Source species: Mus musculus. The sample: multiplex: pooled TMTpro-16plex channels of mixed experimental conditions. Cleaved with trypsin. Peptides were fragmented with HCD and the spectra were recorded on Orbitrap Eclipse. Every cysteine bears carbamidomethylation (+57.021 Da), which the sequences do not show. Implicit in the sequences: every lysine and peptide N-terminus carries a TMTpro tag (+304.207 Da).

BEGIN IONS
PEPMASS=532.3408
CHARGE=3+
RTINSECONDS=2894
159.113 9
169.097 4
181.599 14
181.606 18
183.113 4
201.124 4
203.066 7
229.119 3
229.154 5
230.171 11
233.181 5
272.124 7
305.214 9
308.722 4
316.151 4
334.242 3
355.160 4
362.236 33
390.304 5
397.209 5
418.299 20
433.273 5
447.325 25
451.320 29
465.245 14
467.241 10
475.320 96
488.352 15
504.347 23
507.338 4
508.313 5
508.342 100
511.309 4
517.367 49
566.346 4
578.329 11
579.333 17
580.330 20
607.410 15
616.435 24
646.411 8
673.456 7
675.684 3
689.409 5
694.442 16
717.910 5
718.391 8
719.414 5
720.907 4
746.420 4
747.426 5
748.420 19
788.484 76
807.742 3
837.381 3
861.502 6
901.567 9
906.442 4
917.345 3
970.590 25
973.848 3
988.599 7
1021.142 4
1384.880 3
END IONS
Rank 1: IVVGDLSVGK (0.99)
Calculated monoisotopic mass: 1593.9951 Da | Precursor mass error: +3.4 ppm | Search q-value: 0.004 | Peptide ends: one end was not made by the enzyme | Residues whose order the peaks leave open: none
Assigned peaks: {"183.11": "int(LS-H2O)", "201.12": "int(LS)", "229.12": "int(DL)", "272.12": "int(VGD)", "305.21": "whole tag", "316.15": "int(DLS)", "390.30": "a1", "418.30": "b1", "451.32": "y1", "508.34": "y2", "517.37": "b2", "607.41": "y3", "616.44": "b3", "673.46": "b4", "694.44": "y4", "788.48": "b5", "901.57": "b6", "970.59": "b7-H2O", "988.60": "b7"}